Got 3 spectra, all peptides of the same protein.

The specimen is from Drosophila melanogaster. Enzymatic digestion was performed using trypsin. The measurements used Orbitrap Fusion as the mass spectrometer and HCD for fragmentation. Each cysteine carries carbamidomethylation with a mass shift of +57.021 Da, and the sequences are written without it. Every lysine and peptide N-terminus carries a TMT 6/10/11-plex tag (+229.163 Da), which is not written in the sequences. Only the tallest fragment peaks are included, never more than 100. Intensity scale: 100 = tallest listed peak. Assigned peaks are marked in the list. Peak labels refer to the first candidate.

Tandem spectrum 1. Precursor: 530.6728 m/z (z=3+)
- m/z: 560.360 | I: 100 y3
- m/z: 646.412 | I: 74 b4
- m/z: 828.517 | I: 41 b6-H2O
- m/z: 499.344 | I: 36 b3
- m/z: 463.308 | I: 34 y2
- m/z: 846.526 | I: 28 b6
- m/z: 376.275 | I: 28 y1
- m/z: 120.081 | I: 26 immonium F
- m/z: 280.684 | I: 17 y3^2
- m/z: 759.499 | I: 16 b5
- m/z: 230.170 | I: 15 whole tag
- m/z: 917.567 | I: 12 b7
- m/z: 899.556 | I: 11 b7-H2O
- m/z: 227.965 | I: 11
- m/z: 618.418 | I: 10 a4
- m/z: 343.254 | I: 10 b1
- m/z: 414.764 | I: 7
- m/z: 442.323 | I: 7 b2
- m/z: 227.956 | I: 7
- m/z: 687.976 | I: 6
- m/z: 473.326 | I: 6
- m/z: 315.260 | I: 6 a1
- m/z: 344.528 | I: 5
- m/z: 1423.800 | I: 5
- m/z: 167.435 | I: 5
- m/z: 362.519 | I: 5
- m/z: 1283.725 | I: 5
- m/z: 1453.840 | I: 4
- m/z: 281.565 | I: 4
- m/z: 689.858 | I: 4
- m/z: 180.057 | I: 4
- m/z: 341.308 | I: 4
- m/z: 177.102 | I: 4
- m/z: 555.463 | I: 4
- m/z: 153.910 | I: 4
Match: LVGFISAIPSK
How sure: almost certain

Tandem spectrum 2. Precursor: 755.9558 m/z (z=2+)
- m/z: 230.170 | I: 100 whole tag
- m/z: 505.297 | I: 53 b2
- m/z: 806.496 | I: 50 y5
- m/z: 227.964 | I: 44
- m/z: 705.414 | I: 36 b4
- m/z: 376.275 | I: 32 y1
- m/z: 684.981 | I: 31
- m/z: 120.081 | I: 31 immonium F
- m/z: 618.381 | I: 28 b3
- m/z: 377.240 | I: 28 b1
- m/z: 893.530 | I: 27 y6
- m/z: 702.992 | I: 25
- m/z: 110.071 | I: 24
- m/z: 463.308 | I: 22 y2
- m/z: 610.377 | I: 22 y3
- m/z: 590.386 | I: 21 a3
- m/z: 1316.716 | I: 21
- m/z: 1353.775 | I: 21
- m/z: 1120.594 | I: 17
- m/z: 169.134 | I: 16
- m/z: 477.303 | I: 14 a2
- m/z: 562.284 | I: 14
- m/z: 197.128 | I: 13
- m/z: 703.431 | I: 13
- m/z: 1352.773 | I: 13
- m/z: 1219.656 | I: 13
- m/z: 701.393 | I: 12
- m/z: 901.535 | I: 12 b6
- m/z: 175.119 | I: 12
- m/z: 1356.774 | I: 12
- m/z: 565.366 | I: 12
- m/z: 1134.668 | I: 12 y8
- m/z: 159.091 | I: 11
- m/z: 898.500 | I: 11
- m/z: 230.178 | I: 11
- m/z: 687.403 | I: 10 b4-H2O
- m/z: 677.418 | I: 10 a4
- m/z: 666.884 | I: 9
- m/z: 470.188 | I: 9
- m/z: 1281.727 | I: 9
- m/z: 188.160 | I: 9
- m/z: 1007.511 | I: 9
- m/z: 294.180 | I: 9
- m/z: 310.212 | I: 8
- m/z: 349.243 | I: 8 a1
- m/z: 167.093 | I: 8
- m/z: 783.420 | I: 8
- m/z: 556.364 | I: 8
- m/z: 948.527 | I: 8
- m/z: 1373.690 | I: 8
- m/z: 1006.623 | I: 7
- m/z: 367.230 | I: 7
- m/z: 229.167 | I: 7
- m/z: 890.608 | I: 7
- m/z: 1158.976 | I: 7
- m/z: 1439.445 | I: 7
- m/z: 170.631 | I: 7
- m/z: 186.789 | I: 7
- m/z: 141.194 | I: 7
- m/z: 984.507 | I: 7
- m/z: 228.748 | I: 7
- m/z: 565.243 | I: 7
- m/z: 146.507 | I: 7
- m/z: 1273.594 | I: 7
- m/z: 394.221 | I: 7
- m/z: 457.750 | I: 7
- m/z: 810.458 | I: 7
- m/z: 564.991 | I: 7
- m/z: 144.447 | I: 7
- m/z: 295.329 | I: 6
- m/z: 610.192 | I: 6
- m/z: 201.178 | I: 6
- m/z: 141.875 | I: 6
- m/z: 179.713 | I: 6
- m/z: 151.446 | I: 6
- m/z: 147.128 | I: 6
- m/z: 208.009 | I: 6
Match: FQLSPVFSK
How sure: almost certain

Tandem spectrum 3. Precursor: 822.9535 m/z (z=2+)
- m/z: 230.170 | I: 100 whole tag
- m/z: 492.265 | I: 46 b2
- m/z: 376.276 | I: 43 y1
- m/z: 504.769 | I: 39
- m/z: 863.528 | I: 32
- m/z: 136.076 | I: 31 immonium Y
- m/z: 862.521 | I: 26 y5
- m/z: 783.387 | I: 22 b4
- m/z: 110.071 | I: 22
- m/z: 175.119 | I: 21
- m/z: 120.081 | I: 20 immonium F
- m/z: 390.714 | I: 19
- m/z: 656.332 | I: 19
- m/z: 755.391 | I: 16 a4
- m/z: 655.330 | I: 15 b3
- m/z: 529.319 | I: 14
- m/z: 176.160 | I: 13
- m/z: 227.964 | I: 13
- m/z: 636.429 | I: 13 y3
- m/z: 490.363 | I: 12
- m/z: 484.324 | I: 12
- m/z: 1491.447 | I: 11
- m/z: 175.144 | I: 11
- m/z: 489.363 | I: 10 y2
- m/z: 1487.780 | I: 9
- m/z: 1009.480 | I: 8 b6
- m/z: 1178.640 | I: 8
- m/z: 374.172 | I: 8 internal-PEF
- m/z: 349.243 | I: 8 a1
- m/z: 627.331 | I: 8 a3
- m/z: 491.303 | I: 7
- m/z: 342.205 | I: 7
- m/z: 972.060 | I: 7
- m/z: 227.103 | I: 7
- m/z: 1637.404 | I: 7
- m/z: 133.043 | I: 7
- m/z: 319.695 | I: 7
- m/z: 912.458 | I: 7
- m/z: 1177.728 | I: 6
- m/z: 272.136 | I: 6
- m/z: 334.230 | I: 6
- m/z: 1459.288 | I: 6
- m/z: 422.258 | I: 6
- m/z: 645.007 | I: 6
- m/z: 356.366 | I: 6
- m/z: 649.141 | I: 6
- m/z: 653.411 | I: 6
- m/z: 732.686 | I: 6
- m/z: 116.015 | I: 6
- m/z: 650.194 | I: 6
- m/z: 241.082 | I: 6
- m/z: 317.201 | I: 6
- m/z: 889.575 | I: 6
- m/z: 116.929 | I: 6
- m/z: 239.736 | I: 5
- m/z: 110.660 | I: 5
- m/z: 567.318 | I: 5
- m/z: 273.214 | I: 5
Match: FDYQPEFLK
How sure: almost certain

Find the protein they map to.
Glycylpeptide N-tetradecanoyltransferase (Nmt, O61613).

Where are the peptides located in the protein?
FDYQPEFLK (166-174), LVGFISAIPSK (198-208), FQLSPVFSK (336-344).

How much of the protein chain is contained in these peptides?
6%, that is 29 of 472 residues.